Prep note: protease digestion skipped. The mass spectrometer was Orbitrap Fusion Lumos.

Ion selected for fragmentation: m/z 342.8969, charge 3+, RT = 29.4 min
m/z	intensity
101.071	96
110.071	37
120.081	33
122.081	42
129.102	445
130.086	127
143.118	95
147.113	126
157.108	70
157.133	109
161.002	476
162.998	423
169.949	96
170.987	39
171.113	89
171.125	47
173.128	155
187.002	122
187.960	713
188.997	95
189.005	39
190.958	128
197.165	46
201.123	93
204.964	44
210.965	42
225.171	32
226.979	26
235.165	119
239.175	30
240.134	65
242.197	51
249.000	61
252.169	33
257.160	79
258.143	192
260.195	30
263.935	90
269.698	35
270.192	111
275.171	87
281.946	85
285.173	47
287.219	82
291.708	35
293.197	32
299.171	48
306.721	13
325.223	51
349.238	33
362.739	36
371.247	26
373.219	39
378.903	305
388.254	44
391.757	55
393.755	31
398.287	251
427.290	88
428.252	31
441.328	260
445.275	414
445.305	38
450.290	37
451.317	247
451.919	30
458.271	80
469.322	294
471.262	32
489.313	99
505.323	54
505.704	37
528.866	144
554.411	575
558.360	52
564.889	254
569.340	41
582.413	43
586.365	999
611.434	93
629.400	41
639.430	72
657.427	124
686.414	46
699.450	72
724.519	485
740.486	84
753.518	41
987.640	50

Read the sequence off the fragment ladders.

The neutral mass of the precursor (m/z 342.8969, 3+) is 1025.669 Da.

y ladder, starting at 19.018 for water plus a proton, read from the C-terminus:
y1 147.113: +128.095 = K
y2 275.171: +128.058 = Q
y3 388.254: +113.083 = L/I
y4 445.275: +57.021 = G
y5 558.360: +113.085 = L/I
y6 629.400: +71.040 = A
Remaining mass between the last y ion and MH+: 397.28 = residues left unassigned

Here is the b series, read from the N-terminus and starting from a proton (1.007):
b2 270.192: +269.185 = a gap that fits L/I + R (order open)
b3 398.287: +128.095 = K
b4 469.322: +71.035 = A
b5 582.413: +113.091 = L/I
b6 639.430: +57.017 = G
Final b -> MH+ less water: 369.24 = residues left unassigned

Reading, N- to C-terminus: <gap 269.185>KALGLQK (unresolved stretches are given as masses). L = Leu or Ile.

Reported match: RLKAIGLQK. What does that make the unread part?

The gap of 269.185 is RL, calculated 269.185.
The whole peptide comes to 1025.671 Da, against 1025.669 measured.

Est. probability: 99%
Annotation: y1 = 147.113 | y2 = 275.171 | y3 = 388.254 | y4 = 445.275 | y5 = 558.360 | y6 = 629.400 | b2 = 270.192 | b3 = 398.287 | b4 = 469.322 | b4++ = 235.165 | b5 = 582.413 | b5++ = 291.708 | b6 = 639.430 | y1-H2O = 129.102 | y1-NH3 = 130.086 | y2-H2O = 257.160 | y2-NH3 = 258.143 | y4-NH3 = 428.252 | b4-H2O = 451.317 | a2 = 242.197 | a4 = 441.328 | a5 = 554.411 | a6 = 611.434 | GLQ internal = 299.171 | imm. Q = 101.071